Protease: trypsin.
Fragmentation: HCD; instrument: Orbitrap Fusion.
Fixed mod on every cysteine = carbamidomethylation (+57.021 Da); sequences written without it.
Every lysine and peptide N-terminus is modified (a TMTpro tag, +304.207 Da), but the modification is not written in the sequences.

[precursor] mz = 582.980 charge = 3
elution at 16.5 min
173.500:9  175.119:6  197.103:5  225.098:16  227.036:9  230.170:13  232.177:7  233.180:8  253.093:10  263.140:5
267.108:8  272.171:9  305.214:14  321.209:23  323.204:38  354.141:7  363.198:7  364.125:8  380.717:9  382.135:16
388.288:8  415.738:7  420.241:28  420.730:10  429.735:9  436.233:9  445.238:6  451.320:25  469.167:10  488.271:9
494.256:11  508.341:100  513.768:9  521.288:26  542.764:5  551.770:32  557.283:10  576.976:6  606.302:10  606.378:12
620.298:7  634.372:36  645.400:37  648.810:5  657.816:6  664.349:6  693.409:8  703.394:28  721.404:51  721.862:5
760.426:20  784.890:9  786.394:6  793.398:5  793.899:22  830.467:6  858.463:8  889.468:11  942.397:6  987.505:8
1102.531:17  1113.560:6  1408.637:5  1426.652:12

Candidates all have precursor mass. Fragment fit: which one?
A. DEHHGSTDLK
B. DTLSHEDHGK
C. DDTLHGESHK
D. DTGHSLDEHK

B fits best.

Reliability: 99%
Ion assignments: 508.34 y2 | 721.40 b4 | 323.20 y3^2 | 645.40 y3 | 634.37 b3 | 551.77 b7^2 | 703.39 b4-18 | 420.24 b1 | 521.29 b2 | 451.32 y1 | 760.43 y4 | 1102.53 b7 | 225.10 SH internal | 382.14 HED internal | 305.21 tag ion | 606.38 a3 | 494.26 b6^2 | 889.47 y5 | 469.17 SHED internal | 253.09 DH internal | 557.28 y7^2 | 420.73 b5-18^2 | 436.23 y5-18^2 | 380.72 y4^2 | 513.77 y6^2 | 429.74 b5^2 | 364.13 HED-18 internal | 693.41 a4 | 858.46 b5 | 987.51 b6 | 267.11 HE internal | 620.30 b8^2 | 354.14 SHE internal | 576.98 parent-18^3 | 830.47 a5 | 1113.56 y7 | 445.24 y5^2 | 664.35 y9^2 | 197.10 SH-28 internal | 648.81 b9^2 | 542.76 b7-18^2